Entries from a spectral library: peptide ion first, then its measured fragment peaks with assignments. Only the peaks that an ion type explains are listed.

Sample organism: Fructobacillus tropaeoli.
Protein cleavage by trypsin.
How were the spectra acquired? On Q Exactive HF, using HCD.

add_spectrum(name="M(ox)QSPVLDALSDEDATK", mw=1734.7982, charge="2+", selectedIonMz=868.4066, peakList=[
    (70.066, 106, "imm(P)"),
    (72.082, 120, "imm(V)"),
    (74.061, 50, "imm(T)"),
    (84.045, 58, "imm(E-H2O)"),
    (84.081, 66, "imm(K-NH3)"),
    (86.097, 128, "imm(L/I)"),
    (101.072, 50, "imm(Q)"),
    (129.103, 70, "y1-H2O"),
    (147.113, 66, "y1"),
    (169.133, 69, "internal-PV-CO"),
    (197.128, 92, "internal-PV"),
    (212.103, 123, "b2-CH4SO"),
    (245.078, 44, "internal-DE"),
    (248.160, 66, "y2"),
    (258.090, 159, "b2-H2O"),
    (259.074, 468, "b2-NH3"),
    (266.150, 90, "internal-SPV-H2O"),
    (276.101, 999, "b2"),
    (284.159, 68, "internal-SPV"),
    (299.136, 238, "b3-CH4SO"),
    (319.197, 99, "y3"),
    (345.122, 102, "b3-H2O"),
    (363.132, 752, "b3"),
    (434.224, 76, "y4"),
    (559.253, 63, "b5"),
    (563.262, 52, "y5")
])
Posterior probability: 0.99

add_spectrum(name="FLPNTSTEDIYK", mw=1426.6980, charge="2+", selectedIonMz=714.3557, peakList=[
    (70.066, 999, "imm(P)"),
    (74.061, 30, "imm(T)"),
    (84.045, 25, "imm(E-H2O)"),
    (84.081, 74, "imm(K-NH3)"),
    (86.097, 522, "imm(L/I)"),
    (120.081, 539, "imm(F)"),
    (129.102, 102, "y1-H2O"),
    (130.086, 87, "y1-NH3"),
    (136.076, 223, "imm(Y)"),
    (147.113, 182, "y1"),
    (184.108, 76, "internal-PN-CO"),
    (212.103, 338, "internal-PN"),
    (216.098, 30, "internal-NT"),
    (233.165, 558, "a2"),
    (261.159, 98, "b2"),
    (310.175, 141, "y2"),
    (313.151, 83, "internal-PNT"),
    (423.257, 41, "y3"),
    (538.289, 30, "y4"),
    (575.771, 34, "y10-NH3++"),
    (584.280, 25, "y10++"),
    (768.376, 28, "y6"),
    (855.396, 23, "y7")
])
Posterior probability: 0.99